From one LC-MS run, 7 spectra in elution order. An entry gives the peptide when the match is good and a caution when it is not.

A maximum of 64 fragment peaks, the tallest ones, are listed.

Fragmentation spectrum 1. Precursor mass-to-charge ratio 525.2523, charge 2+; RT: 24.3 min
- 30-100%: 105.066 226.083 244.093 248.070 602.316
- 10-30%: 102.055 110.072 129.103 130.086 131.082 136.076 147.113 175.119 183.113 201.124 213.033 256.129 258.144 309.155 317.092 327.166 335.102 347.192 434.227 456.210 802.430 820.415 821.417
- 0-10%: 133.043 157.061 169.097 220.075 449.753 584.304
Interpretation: SC[Carbamidomethyl]SLPASAEK (very strong, 99%)
Modifications: carbamidomethylation on C2
Bonds covered: 6 of 9
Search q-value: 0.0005
Protein match: Complement component C7 (C7, A0A9L0TLN0)
Residues: 975-984
Neutral mass: 1048.490 Da
Termini: one end was not made by the enzyme
Ion assignments: 147.113 y1; 347.192 y3; 434.227 y4; 602.316 y6; 802.430 y8; 248.070 b2; 335.102 b3; 129.103 y1-H2O; 130.086 y1-NH3; 258.144 y2-H2O; 584.304 y6-H2O; 317.092 b3-H2O; 220.075 a2; 256.129 int. PAS; 327.166 int. PASA; 456.210 int. PASAE; 102.055 imm E; 133.043 imm C(cam)

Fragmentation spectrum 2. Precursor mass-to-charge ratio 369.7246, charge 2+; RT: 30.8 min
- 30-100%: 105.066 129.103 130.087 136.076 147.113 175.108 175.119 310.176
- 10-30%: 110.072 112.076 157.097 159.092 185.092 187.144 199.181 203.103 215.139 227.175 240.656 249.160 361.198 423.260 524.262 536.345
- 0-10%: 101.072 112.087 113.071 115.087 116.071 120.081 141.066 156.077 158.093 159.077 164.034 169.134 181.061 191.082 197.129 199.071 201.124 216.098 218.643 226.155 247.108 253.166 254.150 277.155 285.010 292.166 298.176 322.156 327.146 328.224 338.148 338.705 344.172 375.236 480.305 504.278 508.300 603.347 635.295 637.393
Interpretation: TLLTPPP (very weak, 25%)
Neutral mass: 737.435 Da
Ion assignments: 116.071 y1; 310.176 y3; 637.393 y6; 215.139 b2; 328.224 b3; 292.166 y3-H2O; 197.129 b2-H2O; 187.144 a2

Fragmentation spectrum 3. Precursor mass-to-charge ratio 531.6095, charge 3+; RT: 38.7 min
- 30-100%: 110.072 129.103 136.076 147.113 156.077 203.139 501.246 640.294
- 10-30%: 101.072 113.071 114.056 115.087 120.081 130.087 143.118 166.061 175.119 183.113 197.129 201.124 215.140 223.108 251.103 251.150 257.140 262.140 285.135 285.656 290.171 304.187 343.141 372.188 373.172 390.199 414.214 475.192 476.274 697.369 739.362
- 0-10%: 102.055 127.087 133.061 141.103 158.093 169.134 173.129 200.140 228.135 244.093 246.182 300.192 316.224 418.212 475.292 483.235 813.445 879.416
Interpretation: IHYSPVRVSYQDK picked at isotope +1 (strong, 85%)
Modifications: none
Bonds covered: 9 of 12
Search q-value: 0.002
Protein match: SMB domain-containing protein (F6VTD3)
Residues: 284-296
Neutral mass: 1591.807 Da (M+1 peak)
Ion assignments: 147.113 y1; 262.140 y2; 390.199 y3; 640.294 y5; 739.362 y6; 251.150 b2; 414.214 b3; 501.246 b4; 697.369 b6; 129.103 y1-H2O; 130.087 y1-NH3; 372.188 y3-H2O; 373.172 y3-NH3; 483.235 b4-H2O; 101.072 imm Q; 110.072 imm H; 136.076 imm Y

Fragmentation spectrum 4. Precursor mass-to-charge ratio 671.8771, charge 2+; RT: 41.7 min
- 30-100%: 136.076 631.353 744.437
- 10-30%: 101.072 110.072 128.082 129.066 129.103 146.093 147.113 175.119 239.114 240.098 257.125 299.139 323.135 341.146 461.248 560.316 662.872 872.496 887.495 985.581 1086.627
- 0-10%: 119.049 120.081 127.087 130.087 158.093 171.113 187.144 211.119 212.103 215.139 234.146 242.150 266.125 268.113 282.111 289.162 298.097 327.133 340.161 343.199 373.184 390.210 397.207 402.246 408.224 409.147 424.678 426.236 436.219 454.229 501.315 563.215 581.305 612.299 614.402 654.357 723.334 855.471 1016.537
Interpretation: QQTLQIAVATGGR (very strong, 99%)
Modifications: none
Bonds covered: 10 of 12
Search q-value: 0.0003
Protein match: Hexokinase-3 (HK3, F6Z3G9)
Residues: 416-428
Neutral mass: 1341.740 Da
Termini: one end was not made by the enzyme
Ion assignments: 175.119 y1; 289.162 y3; 390.210 y4; 461.248 y5; 560.316 y6; 631.353 y7; 744.437 y8; 872.496 y9; 985.581 y10; 1086.627 y11; 257.125 b2; 158.093 y1-NH3; 373.184 y4-NH3; 855.471 y9-NH3; 239.114 b2-H2O; 240.098 b2-NH3; 340.161 b3-H2O; 341.146 b3-NH3; 454.229 b4-NH3; 581.305 b5-H2O; 101.072 a1; 662.872 precursor-H2O^2; 171.113 int. AV; 187.144 int. TL-CO; 215.139 int. TL; 242.150 int. LQ; 343.199 int. QTL

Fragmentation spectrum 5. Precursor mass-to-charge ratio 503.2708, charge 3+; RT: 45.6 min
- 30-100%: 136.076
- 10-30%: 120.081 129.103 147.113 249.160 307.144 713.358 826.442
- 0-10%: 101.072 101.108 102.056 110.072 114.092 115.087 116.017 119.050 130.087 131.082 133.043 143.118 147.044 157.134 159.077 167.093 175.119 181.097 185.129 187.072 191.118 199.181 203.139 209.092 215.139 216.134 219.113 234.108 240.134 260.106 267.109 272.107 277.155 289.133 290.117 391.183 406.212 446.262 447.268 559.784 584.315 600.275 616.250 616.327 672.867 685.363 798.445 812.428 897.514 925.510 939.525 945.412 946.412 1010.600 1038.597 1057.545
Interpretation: YLIRGAE[Carbamidomethyl]EIVC[Carbamidomethyl]K (very weak, 35%); YLIRGAEE[Carbamidomethyl]IVC[Carbamidomethyl]K (very weak, 35%)
Neutral mass: 1506.791 Da
Ion assignments under the best match: 147.113 y1; 307.144 y2; 406.212 y3; 559.784 y9^2; 616.327 y10^2; 672.867 y11^2; 277.155 b2; 129.103 y1-H2O; 130.087 y1-NH3; 289.133 y2-H2O; 290.117 y2-NH3; 249.160 a2; 260.106 int. VC[Carbamidomethyl]; 101.108 imm K; 102.056 imm E; 133.043 imm C(cam); 136.076 imm Y

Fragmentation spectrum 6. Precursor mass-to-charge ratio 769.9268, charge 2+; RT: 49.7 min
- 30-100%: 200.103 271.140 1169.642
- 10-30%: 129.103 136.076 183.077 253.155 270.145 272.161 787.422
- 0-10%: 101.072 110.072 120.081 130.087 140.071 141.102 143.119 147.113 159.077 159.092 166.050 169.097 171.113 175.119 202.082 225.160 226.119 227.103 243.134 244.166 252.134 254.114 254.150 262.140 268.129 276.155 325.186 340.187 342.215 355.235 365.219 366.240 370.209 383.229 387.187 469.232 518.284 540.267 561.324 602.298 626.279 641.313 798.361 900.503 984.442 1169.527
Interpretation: AQAVPATLPELEATK (very strong, 99%)
Modifications: none
Bonds covered: 7 of 14
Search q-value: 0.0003
Protein match: Plectin (PLEC, A0A9L0RSR0)
Residues: 1345-1359
Neutral mass: 1537.839 Da
Termini: one end was not made by the enzyme
Ion assignments: 147.113 y1; 561.324 y5; 787.422 y7; 900.503 y8; 1169.642 y11; 200.103 b2; 271.140 b3; 370.209 b4; 129.103 y1-H2O; 130.087 y1-NH3; 183.077 b2-NH3; 254.114 b3-NH3; 342.215 a4; 141.102 int. PA-CO; 143.119 int. AV-CO; 169.097 int. PA; 171.113 int. AV; 227.103 int. PE; 243.134 int. EL; 252.134 int. PAT-H2O; 270.145 int. PAT; 340.187 int. LPE; 383.229 int. PATL; 469.232 int. PELE; 540.267 int. PELEA; 641.313 int. PELEAT; 101.072 imm Q

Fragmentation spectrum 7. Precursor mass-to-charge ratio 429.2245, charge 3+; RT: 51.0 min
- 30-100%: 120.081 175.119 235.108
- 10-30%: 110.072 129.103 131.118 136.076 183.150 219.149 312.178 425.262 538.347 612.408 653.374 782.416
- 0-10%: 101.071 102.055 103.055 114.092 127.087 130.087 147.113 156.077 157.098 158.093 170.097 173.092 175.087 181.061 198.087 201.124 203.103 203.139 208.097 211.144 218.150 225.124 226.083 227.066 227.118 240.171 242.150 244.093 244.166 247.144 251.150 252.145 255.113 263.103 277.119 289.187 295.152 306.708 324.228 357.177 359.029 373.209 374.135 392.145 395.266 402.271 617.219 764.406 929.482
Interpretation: LQDFEDILHR (very strong, 99%)
Modifications: none
Bonds covered: 8 of 9
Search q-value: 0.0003
Protein match: Fibrinogen gamma chain (FGG, F6W2Y1)
Residues: 66-75
Neutral mass: 1284.652 Da
Termini: one end was not made by the enzyme
Ion assignments: 175.119 y1; 312.178 y2; 425.262 y3; 538.347 y4; 653.374 y5; 782.416 y6; 929.482 y7; 242.150 b2; 357.177 b3; 158.093 y1-NH3; 295.152 y2-NH3; 764.406 y6-H2O; 225.124 b2-NH3; 235.108 int. DF-CO; 244.093 int. QD; 251.150 int. LH; 263.103 int. DF; 277.119 int. FE; 374.135 int. DFE-H2O; 392.145 int. DFE; 101.071 imm Q; 102.055 imm E; 110.072 imm H; 120.081 imm F

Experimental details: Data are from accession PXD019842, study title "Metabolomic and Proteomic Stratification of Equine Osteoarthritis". The analysed material came from Equus caballus. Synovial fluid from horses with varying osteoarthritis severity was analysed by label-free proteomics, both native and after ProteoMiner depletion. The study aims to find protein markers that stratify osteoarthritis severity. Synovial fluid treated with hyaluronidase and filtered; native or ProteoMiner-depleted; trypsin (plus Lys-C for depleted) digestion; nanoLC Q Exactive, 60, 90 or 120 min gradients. The sample: material: synovial fluid; extract: ProteoMiner depleted. The peptides result from digestion with trypsin. Data acquired on Q Exactive.